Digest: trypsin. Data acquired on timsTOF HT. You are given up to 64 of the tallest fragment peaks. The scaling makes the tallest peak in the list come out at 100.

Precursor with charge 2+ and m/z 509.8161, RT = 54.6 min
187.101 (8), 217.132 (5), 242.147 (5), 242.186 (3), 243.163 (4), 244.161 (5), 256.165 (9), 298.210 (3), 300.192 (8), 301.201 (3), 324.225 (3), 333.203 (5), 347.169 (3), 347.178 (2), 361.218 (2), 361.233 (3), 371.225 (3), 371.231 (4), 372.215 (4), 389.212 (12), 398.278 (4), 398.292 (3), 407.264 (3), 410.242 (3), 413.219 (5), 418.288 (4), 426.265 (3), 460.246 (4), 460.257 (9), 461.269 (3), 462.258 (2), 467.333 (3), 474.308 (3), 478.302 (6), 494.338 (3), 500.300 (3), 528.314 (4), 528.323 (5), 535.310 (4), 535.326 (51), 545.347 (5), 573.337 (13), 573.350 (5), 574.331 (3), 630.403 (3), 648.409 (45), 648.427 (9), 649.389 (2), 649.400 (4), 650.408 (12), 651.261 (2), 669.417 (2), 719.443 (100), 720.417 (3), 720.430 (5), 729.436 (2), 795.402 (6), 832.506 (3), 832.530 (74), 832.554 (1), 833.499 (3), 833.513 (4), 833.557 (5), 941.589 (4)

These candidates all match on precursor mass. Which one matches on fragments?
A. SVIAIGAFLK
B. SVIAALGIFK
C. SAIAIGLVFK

A, which is SVIAIGAFLK. Totals of matched b and y ions: 8 for A, 6 for B and 0 for C.

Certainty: very high
Annotation: 242.19 -> y2-H2O; 298.21 -> IAI internal; 300.19 -> b3; 371.23 -> b4; 407.26 -> y3; 478.30 -> y4; 535.33 -> y5; 648.41 -> y6; 719.44 -> y7; 832.53 -> y8